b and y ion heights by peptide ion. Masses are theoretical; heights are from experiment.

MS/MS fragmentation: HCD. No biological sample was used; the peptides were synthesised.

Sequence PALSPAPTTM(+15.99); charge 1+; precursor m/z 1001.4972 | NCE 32
465.201 / 999 y4;
633.291 / 549 y6;
537.303 / 230 b6;
369.213 / 210 b4;
720.323 / 170 y7;
169.097 / 150 b2;
267.101 / 140 y2;
466.266 / 80 b5;
282.181 / 70 b3;
536.238 / 60 y5

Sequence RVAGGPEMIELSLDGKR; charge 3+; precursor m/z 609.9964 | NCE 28
798.393 / 999 b8;
917.505 / 879 y8;
675.378 / 869 y6;
667.352 / 829 b7;
788.462 / 659 y7;
1040.519 / 480 b10;
399.700 / 400 b8++;
520.763 / 290 b10++;
911.477 / 290 b9;
360.235 / 260 y3;
588.346 / 250 y5;
456.242 / 220 b9++;
475.262 / 220 y4;
1030.589 / 220 y9;
334.180 / 170 b7++;
394.735 / 170 y7++;
515.798 / 140 y9++;
441.257 / 130 b5;
459.256 / 130 y8++;
338.193 / 120 y6++;
175.119 / 40 y1;
577.305 / 40 b11++;
620.821 / 40 b12++;
269.658 / 30 b6++;
581.318 / 30 y10++;
751.388 / 30 y14++;
1153.603 / 30 b11;
294.677 / 20 y5++

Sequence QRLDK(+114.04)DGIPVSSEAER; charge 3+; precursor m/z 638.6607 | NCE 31
874.427 / 999 y8;
437.717 / 639 y8++;
678.305 / 519 y6;
1040.548 / 280 b8;
777.374 / 150 y7;
927.464 / 120 b7;
513.278 / 90 b4;
520.778 / 90 b8++;
591.273 / 70 y5;
870.443 / 60 b6;
175.119 / 40 y1;
285.167 / 30 b2;
375.199 / 30 y3;
435.725 / 30 b6++;
464.236 / 30 b7++;
755.416 / 30 b5;
504.241 / 20 y4;
569.304 / 20 b9++;
398.251 / 10 b3

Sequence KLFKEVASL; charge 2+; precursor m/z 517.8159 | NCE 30
518.282 / 999 y5;
219.134 / 120 y2;
793.445 / 90 y7;
816.498 / 90 b7;
132.102 / 50 y1;
906.529 / 50 y8;
452.269 / 30 b8++;
745.461 / 30 b6;
903.530 / 30 b8;
242.186 / 20 b2;
389.255 / 20 b3;
646.377 / 20 y6;
290.171 / 10 y3

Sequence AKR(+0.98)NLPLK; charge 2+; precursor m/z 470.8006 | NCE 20
741.462 / 999 y6;
584.377 / 749 y5;
200.139 / 739 b2;
357.250 / 519 y3;
147.113 / 410 y1;
435.282 / 350 y7++;
794.488 / 320 b7;
470.334 / 230 y4;
341.206 / 80 b6++;
260.197 / 70 y2;
397.748 / 20 b7++;
681.404 / 20 b6

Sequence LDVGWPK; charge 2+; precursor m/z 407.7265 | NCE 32
244.166 / 999 y2;
586.335 / 250 y5;
701.362 / 230 y6;
229.118 / 180 b2;
487.266 / 160 y4;
147.113 / 70 y1;
430.245 / 40 y3

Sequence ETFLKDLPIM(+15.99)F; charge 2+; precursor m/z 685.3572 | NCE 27
313.122 / 999 y2;
523.258 / 609 y4;
847.456 / 569 b7;
1057.593 / 549 b9;
472.758 / 260 b8++;
879.464 / 200 y7;
1139.617 / 200 y9;
231.098 / 130 b2;
992.549 / 130 y8;
378.166 / 120 b3;
166.086 / 110 y1;
734.372 / 110 b6;
944.509 / 100 b8;
602.818 / 90 b10++;
491.250 / 70 b4;
426.206 / 60 y3;
529.300 / 60 b9++;
636.343 / 50 y5;
619.345 / 30 b5;
1204.628 / 30 b10;
570.312 / 20 y9++

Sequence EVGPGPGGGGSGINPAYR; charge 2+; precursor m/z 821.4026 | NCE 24
707.347 / 999 y16++;
678.836 / 709 y15++;
601.799 / 160 y13++;
506.272 / 140 y4;
1202.591 / 100 y13;
620.315 / 90 y5;
991.496 / 70 y10;
1048.517 / 70 y11;
790.421 / 50 y7;
934.474 / 40 y9;
175.119 / 30 y1;
338.182 / 30 y2;
440.214 / 30 b5;
630.310 / 30 y14++;
1136.533 / 30 b14;
1259.613 / 30 y14;
651.310 / 20 b8;
756.881 / 20 y17++;
877.453 / 20 y8;
1022.490 / 20 b13;
1105.538 / 20 y12;
1413.687 / 20 y16;
594.288 / 10 b7;
852.385 / 10 b11

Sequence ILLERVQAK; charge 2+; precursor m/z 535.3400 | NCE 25
843.505 / 999 y7;
227.175 / 559 b2;
478.798 / 559 y8++;
422.256 / 310 y7++;
852.530 / 300 b7;
923.567 / 280 b8;
147.113 / 270 y1;
218.150 / 250 y2;
730.421 / 250 y6;
956.589 / 160 y8;
601.378 / 140 y5;
724.472 / 90 b6;
340.259 / 50 b3;
462.287 / 50 b8++;
469.302 / 50 b4;
426.769 / 40 b7++;
346.208 / 30 y3;
625.403 / 30 b5;
445.277 / 20 y4

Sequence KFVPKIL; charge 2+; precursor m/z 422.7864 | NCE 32
470.334 / 999 y4;
600.387 / 450 b5;
375.239 / 425 b3;
132.102 / 350 y1;
245.186 / 275 y2;
357.239 / 200 b6++;
276.171 / 175 b2;
373.281 / 175 y3;
569.402 / 175 y5;
716.471 / 75 y6

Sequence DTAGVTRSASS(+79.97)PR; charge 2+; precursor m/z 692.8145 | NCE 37
272.172 / 999 y2;
175.119 / 190 y1;
345.140 / 100 b4;
217.082 / 60 b2;
859.427 / 50 b9;
946.459 / 40 b10;
444.209 / 30 b5;
701.358 / 30 b7;
788.390 / 30 b8

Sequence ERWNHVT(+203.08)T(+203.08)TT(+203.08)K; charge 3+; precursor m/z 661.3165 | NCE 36
822.401 / 999 b6;
723.332 / 779 b5;
362.170 / 569 b5++;
147.113 / 470 y1;
586.273 / 360 b4;
411.704 / 350 b6++;
286.151 / 290 b2;
1126.528 / 220 b7